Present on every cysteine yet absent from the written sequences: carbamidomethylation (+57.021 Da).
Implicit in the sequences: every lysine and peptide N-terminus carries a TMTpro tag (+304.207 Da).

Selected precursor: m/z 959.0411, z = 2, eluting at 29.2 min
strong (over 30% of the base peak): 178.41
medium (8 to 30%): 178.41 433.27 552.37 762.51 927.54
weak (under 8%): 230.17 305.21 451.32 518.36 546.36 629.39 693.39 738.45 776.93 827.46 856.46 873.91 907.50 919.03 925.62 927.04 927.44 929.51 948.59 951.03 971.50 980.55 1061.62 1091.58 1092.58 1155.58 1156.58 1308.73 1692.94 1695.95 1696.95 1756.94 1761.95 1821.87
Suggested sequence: QIM[Oxidation]YNGQPITK
Est. probability: 99%
Formula: C73[13C]14H143N17[15N]4O24S | Calculated monoisotopic mass: 1916.0687 Da | Error: -0.5 ppm | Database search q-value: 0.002 | Organism: Homo sapiens | Precursor neutral mass: 1916.068 Da | Termini: one end was not made by the enzyme | Residues whose order the peaks leave open: N5-Q7, P8-I9
Fragment annotation: {"451.32": "y1", "552.37": "y2", "762.51": "y4", "1061.62": "y7", "433.27": "b1", "546.36": "b2", "693.39": "b3", "856.46": "b4", "1155.58": "b7", "629.39": "b3-CH4SO", "1091.58": "b7-CH4SO", "518.36": "a2", "927.04": "prec-CH4SO++", "305.21": "cleaved tag", "1092.58": "b7-CH4SO isotope"}

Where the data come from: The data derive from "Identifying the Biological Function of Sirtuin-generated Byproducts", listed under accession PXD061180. Species sampled: Homo sapiens. The peptides result from digestion with trypsin. The fragmentation method was HCD, and the measurements were made on Orbitrap Fusion Lumos.